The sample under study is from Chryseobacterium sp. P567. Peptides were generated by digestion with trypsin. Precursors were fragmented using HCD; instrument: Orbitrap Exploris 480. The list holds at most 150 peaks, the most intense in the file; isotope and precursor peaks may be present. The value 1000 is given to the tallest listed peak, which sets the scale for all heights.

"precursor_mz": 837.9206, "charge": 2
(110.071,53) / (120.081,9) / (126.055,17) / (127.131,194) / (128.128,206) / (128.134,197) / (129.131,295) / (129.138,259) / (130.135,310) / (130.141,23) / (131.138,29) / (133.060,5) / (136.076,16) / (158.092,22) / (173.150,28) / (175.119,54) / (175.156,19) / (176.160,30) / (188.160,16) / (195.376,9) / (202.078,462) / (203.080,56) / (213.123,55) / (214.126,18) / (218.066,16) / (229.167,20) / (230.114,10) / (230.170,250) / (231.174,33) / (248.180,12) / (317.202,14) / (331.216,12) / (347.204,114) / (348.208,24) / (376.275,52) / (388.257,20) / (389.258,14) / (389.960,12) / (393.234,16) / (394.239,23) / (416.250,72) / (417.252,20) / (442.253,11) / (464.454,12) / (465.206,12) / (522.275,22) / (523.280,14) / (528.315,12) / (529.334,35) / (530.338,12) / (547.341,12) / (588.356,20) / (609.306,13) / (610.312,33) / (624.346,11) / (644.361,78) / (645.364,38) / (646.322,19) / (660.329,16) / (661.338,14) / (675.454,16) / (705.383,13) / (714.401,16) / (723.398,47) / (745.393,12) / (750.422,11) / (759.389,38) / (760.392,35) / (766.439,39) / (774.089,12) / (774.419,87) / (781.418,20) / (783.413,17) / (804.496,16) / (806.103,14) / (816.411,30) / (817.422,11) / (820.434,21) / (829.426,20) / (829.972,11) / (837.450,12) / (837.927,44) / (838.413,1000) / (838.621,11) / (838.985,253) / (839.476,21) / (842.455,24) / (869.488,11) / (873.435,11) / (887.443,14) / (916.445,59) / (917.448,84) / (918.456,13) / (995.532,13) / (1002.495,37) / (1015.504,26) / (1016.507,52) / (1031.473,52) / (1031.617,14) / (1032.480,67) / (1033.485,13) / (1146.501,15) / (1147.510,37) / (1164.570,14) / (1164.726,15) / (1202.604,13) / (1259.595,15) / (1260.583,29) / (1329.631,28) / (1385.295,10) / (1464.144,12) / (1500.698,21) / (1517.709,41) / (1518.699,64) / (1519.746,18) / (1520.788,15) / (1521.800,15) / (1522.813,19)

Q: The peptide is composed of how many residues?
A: Number of residues: 13.

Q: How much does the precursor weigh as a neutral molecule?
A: The m/z less the proton mass (1.00728), all multiplied by 2, is 1673.827 Da.

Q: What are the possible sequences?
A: (+229.16)-WLN(+0.98)N(+0.98)GAQPTDTAR
Reliability: 99%

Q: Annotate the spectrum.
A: 127.131 reporter ion; 128.128 reporter ion; 128.134 reporter ion; 129.131 reporter ion; 129.138 reporter ion; 130.135 reporter ion; 130.141 reporter ion; 131.138 reporter ion; 158.092 y1-NH3; 175.119 y1; 230.170 cleaved tag; 231.174 cleaved tag isotope; 347.204 y3; 348.208 y3 isotope; 388.257 a1; 416.250 b1; 417.252 b1 isotope; 529.334 b2; 530.338 b2 isotope; 644.361 b3; 645.364 b3 isotope; 660.329 y6; 661.338 y6 isotope; 759.389 b4; 760.392 b4 isotope; 816.411 b5; 887.443 b6; 916.445 y9; 1015.504 b7; 1031.473 y10; 1032.480 y10 isotope; 1033.485 y10 2nd isotope; 1146.501 y11; 1259.595 y12; 1500.698 b12